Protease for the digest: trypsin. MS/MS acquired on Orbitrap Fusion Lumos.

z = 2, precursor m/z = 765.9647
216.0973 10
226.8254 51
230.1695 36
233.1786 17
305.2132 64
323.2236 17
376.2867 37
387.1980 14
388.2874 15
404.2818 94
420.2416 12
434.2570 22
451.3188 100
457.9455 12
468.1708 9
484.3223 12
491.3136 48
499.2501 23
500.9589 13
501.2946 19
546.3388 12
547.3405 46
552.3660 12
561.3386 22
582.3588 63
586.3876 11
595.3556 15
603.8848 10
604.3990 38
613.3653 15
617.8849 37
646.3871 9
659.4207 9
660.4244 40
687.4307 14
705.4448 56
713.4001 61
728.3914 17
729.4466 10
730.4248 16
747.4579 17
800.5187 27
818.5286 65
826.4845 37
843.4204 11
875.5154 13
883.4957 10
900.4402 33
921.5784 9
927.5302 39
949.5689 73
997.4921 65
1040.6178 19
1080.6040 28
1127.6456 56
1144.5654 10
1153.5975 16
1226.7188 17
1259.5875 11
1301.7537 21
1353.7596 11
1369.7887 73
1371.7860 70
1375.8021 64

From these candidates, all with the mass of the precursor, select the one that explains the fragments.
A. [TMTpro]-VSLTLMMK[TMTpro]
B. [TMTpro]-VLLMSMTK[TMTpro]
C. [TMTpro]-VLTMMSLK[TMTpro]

The answer is A. Counting the matched b and y ions gives 14 for A, 5 for B and 4 for C.

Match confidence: near certain, 99%
Ions assigned: y1 451.3188, b1 404.2818, b6 949.5689, b5 818.5286, cleaved tag 305.2132, y2 582.3588, y3 713.4001, b4 705.4448, y7 1127.6456, b2 491.3136, y5 927.5302, b3 604.3990, a1 376.2867, y4 826.4845, b7 1080.6040, b5-H2O 800.5187, y6 1040.6178, b4-H2O 687.4307, b3-H2O 586.3876, a6 921.5784